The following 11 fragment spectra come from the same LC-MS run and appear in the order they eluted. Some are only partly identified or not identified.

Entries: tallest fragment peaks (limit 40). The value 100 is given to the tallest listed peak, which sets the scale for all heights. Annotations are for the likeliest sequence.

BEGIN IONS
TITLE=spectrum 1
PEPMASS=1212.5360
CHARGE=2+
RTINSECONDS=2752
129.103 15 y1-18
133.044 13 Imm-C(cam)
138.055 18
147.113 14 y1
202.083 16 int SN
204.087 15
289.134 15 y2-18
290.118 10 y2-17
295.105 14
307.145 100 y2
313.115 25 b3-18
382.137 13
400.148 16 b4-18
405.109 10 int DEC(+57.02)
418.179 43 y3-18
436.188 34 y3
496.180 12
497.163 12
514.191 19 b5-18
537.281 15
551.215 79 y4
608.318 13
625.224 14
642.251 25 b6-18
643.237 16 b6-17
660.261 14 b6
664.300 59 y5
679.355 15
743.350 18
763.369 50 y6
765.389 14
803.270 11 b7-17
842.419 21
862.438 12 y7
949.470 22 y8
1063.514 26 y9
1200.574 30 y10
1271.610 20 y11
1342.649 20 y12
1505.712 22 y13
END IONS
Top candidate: ESNSNQC(+57.02)VYAAHNSVVIDEC(+57.02)K, 0.98

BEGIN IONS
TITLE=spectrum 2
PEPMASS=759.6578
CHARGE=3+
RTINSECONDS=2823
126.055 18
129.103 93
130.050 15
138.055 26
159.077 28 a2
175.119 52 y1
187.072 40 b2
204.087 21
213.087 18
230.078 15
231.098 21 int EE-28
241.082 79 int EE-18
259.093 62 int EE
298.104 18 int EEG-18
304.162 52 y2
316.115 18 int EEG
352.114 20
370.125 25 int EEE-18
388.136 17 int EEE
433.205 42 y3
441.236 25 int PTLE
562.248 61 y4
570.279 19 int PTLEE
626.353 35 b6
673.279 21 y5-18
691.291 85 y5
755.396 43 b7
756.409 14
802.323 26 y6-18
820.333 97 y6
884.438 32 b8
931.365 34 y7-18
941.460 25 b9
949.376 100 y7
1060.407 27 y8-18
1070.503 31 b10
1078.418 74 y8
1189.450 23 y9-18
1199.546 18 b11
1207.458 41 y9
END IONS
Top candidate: DAKPTLEEGEEEEEEEEER, 0.99

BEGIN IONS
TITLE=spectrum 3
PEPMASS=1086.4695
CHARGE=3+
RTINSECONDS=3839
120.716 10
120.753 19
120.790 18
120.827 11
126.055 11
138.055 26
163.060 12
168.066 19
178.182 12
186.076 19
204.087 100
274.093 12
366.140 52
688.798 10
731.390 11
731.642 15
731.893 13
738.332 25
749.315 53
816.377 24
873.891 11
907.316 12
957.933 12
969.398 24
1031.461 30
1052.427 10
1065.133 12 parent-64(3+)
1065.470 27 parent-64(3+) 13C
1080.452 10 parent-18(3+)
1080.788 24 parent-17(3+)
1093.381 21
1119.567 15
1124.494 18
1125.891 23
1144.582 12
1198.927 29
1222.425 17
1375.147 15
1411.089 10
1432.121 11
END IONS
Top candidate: MTVAHM(+15.99)WFDNQIHEADTTEDQSGTSFDK, 0.40; else M(+15.99)TVAHMWFDNQIHEADTTEDQSGTSFDK, 0.15; else something else, 0.45
The site of the modification is ambiguous.

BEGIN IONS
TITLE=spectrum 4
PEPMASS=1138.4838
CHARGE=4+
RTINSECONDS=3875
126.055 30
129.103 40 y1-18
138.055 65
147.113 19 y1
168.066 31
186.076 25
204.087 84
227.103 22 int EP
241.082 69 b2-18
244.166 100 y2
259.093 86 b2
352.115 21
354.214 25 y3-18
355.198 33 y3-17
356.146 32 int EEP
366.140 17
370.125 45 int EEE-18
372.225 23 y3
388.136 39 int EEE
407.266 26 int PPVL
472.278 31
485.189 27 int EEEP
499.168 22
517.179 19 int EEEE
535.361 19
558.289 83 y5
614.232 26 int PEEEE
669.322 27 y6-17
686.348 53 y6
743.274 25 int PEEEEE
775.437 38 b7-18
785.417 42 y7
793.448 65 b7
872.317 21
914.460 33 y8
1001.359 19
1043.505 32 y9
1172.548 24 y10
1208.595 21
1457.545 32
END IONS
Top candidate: EEKPPVLPPTEEEEEEEEEPEEEEEEEEEEEVQGEQPK, 0.90

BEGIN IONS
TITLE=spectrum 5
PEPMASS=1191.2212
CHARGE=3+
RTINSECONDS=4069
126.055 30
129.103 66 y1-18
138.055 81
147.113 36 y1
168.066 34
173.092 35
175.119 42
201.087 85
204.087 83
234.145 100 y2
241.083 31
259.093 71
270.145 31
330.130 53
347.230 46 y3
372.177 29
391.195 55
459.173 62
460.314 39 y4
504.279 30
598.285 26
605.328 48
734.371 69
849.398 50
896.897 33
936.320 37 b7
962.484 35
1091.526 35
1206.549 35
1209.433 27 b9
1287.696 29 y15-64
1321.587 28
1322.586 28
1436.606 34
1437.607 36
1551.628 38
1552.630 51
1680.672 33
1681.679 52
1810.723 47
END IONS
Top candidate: KEC(+57.02)ENC(+57.02)DC(+57.02)LQGFQLTHSLGGGTGSGM(+15.99)GTLLISK, 0.60; else something else, 0.40
Further peaks fit a co-eluting peptide: AEEELEEDDDDELDETLSER (2+, m/z 1190.99): y1 (175.119) | b2 (201.087) | b3 (330.130) | y3 (391.195) | b4 (459.173) | y4 (504.279) | y5 (605.328) | y6 (734.371) | y7 (849.398) | y8 (962.484) | y9 (1091.526) | y10 (1206.549) | y11 (1321.587) | y12 (1436.606) | y13 (1551.628) | y14 (1680.672)

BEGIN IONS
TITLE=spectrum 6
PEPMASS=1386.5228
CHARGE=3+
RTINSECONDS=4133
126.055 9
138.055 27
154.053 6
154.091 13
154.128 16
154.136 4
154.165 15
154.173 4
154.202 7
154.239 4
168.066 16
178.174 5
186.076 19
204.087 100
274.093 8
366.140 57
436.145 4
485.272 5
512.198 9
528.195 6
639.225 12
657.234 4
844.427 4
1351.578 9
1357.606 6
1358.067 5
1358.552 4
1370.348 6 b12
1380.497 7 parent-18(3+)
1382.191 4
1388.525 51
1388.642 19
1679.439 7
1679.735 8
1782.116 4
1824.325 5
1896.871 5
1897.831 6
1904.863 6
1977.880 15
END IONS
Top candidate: SC(+57.02)SDDDDDDDDDDTEQSEEGPEWLHFASC(+57.02)GEDHTVK, 0.60; else something else, 0.40

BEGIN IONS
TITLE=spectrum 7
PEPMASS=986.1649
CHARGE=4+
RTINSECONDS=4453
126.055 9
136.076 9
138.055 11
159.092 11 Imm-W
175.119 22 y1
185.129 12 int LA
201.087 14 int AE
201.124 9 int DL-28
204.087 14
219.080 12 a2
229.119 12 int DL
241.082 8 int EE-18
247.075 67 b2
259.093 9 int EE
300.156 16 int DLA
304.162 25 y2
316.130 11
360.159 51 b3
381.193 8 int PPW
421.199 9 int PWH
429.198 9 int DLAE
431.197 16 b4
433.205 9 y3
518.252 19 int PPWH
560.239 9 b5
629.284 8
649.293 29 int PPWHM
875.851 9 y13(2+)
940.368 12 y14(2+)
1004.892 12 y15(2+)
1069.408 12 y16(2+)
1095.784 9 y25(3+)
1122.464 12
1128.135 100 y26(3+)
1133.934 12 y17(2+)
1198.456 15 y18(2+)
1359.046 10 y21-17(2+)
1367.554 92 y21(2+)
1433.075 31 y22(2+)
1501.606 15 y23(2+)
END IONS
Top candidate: MDLAEPPWHMPLQEEEEEEEEEEEEREEEER, 0.99

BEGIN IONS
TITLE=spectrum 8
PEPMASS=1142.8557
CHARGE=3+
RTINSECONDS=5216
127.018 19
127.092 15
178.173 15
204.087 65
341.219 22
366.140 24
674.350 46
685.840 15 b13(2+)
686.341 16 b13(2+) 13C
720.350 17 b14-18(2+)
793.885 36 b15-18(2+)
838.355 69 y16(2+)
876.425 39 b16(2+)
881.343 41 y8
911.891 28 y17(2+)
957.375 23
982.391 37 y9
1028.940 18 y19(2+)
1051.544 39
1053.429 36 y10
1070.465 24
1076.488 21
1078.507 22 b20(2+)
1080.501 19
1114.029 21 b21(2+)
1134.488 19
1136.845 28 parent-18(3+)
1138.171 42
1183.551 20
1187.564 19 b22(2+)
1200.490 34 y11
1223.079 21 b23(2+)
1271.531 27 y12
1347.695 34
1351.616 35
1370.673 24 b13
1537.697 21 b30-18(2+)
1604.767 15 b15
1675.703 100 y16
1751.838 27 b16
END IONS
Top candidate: QSFTGHISDINAVSFFPSGYAFATGSDDATC(+57.02)R, 0.90

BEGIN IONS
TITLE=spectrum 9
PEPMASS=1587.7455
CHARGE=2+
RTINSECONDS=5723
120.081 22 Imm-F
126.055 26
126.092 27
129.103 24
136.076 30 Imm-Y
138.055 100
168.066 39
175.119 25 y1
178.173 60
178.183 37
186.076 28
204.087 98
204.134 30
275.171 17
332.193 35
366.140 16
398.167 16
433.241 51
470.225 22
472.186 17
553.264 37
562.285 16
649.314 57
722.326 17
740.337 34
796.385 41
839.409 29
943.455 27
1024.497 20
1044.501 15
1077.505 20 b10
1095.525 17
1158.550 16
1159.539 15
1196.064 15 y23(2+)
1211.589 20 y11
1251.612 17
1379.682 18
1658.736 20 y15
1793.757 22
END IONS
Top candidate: ESTFGYVHGVSGPVVTAC(+57.02)DMAGAAMYELVR, 0.60; else something else, 0.40

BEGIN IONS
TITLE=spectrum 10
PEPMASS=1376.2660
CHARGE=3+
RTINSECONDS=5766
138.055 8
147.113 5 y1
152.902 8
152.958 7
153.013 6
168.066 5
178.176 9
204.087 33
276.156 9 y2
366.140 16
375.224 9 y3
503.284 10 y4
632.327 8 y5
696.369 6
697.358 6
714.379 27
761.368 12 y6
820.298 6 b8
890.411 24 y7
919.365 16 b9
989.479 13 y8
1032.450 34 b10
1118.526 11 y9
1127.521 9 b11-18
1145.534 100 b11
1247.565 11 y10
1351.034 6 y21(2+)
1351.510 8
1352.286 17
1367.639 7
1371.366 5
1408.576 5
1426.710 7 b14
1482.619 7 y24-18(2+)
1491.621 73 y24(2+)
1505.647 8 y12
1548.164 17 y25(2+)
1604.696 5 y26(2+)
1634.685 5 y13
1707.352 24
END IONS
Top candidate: GMQAMDGEVLLPALYEEEEEEEEEEEEVEEEQVEK, 0.99

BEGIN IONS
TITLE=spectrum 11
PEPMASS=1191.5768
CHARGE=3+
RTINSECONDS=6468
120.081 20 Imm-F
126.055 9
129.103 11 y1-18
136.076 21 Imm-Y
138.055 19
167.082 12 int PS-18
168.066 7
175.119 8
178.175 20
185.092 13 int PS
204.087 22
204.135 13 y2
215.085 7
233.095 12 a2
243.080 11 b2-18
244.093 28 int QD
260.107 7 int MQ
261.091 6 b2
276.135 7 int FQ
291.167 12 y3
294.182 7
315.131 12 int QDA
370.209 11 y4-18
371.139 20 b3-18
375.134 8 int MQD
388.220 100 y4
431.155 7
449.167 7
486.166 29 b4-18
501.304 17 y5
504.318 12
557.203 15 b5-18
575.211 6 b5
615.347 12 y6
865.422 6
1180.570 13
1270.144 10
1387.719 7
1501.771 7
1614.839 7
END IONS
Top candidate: EMQDAFQNAYMELGGLGERVLGFC(+57.02)QLNLPSGK, 0.60; else something else, 0.40

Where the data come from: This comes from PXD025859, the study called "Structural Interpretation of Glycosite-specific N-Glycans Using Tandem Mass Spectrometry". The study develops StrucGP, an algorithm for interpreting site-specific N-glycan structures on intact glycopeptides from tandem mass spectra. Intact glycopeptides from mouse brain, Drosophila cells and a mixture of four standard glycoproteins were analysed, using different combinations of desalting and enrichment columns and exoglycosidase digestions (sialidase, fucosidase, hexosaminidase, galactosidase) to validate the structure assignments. Sample details: organism: Mus musculus; material: brain; treatment: untreated; extract: MAX glycopeptide enrichment. Proteins were subjected to digestion with trypsin. The peptide ions were fragmented by HCD; the mass spectrometer was Orbitrap Fusion Lumos.